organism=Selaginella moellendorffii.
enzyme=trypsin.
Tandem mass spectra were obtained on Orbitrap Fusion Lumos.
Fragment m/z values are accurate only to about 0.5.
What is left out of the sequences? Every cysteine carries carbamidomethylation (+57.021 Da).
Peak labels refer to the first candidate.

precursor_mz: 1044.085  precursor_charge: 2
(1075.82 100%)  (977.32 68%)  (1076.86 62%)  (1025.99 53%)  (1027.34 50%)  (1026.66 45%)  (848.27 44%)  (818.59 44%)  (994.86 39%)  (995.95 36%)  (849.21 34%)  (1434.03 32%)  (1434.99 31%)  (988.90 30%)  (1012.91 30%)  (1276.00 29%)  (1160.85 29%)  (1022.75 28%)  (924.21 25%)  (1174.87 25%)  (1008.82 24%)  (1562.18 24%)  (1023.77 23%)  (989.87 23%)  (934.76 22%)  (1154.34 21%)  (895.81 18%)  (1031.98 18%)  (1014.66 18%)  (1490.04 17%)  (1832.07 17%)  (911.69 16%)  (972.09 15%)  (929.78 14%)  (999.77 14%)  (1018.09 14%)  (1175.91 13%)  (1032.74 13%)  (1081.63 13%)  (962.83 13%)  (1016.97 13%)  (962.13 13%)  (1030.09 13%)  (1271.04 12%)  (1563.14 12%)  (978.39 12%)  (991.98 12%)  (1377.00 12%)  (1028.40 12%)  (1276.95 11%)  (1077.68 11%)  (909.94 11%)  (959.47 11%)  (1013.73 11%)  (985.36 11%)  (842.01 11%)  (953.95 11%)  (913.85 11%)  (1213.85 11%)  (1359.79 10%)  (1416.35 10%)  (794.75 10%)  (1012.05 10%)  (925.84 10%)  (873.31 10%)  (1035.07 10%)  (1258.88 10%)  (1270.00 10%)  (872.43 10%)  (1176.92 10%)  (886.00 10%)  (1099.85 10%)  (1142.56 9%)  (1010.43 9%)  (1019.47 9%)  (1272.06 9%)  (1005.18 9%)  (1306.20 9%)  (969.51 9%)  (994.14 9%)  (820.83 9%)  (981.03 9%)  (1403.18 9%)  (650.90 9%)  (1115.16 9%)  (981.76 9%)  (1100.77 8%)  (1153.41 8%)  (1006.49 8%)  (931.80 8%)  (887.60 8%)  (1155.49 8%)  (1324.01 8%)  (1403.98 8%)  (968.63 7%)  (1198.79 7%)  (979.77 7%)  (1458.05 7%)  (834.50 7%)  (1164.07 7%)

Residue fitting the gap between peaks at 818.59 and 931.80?
Gap: 113.21 | Match: leucine or isoleucine (L/I) | Residue mass: 113.08

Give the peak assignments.
818.59 = y8 | 931.80 = y9 +L | 988.90 = y10 +G | 1075.82 = y11 +S | 1174.87 = y12 +V | 1276.00 = y13 +T | 1377.00 = y14 +T | 1434.03 = y15 +G | 1562.18 = y16 +Q | 959.47 = y19++ +ELL | 1012.91 = b10 | 1099.85 = b11 +S | 1270.00 = b13 +GL | 1258.88 = y13-NH3 | 794.75 = b8-H2O | 895.81 = b9-H2O | 994.86 = b10-H2O | 913.85 = b9 or y9-H2O | 989.87 = y10 isotope | 1013.73 = b10 isotope | 1076.86 = y11 isotope | 1100.77 = b11 isotope | 1175.91 = y12 isotope | 1276.95 = y13 isotope | 1434.99 = y15 isotope | 1563.14 = y16 isotope

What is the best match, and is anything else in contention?
- GIELLQGTTVSGLDIAASTLK: 0.99

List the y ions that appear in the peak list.
y8, y9, y10, y11, y12, y13, y14, y15, y16 and y19.

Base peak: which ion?
m/z 1075.82 is labelled y11, which refers to the last 11 residues (SGLDIAASTLK), charge 1+.

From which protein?
monodehydroascorbate reductase (NADH) (SELMODRAFT_100177, D8RSN7), residues 128 to 148.

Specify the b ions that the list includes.
b10, b11 and b13.